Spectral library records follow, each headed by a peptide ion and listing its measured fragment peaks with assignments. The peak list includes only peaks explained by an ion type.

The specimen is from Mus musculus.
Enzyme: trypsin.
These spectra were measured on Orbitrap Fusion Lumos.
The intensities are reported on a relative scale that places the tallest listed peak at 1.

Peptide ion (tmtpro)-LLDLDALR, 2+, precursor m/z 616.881
112.087 [0.03] <imm. R-NH3>
158.092 [0.08] <y1-NH3>
175.118 [0.57] <y1>
185.128 [0.03] <int. AL>
229.117 [0.05] <int. LD>
271.176 [0.07] <y2-NH3>
288.203 [0.06] <y2>
300.154 [0.04] <int. LDA>
305.214 [0.20] <whole tag>
342.212 [0.07] <y3-NH3>
359.239 [1.00] <y3>
390.302 [0.08] <a1>
418.298 [0.23] <b1>
474.266 [0.04] <y4>
531.381 [0.11] <b2>
587.350 [0.70] <y5>
646.408 [0.43] <b3>
702.376 [0.07] <y6>
759.493 [0.03] <b4>
815.461 [0.11] <y7>
874.518 [0.48] <b5>
917.564 [0.03] <a6>
945.556 [0.24] <b6>
Est. probability: 99%